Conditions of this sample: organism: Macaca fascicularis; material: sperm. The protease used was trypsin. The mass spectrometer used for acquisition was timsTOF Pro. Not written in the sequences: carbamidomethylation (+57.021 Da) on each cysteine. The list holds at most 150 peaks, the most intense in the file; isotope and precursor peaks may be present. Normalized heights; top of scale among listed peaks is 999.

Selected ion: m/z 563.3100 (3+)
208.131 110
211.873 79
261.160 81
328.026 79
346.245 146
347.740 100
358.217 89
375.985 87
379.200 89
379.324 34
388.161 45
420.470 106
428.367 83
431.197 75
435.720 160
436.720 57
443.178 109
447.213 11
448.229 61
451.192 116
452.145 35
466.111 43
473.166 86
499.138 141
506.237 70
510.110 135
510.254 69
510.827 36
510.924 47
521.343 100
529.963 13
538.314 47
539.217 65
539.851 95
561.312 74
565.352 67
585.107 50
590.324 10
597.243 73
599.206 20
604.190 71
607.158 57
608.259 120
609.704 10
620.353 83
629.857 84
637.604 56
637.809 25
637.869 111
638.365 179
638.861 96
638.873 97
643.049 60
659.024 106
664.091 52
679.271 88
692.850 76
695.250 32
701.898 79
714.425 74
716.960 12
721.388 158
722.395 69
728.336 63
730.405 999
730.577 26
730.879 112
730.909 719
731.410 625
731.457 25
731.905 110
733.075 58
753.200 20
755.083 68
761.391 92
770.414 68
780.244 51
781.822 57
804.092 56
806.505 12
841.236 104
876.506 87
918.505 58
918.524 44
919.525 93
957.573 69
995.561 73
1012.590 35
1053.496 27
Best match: DIGQSLRPLFLCLR (0.90)
Formula: C75H126N22O20S | Mass error: -9.3 ppm | Cleavages seen: 6 of 13 | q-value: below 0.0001 | Order not shown by the fragments: D1-I2, S5-R7, P8-F10, C12-R14
Ion assignments: y3 at 448.229; y4 at 561.312; y7 at 918.524; y10++ at 637.869; y11++ at 701.898; y12++ at 730.405; b7 at 770.414; y3-NH3 at 431.197; y12++ iso1 at 730.909; y12++ iso2 at 731.410; y12++ iso3 at 731.905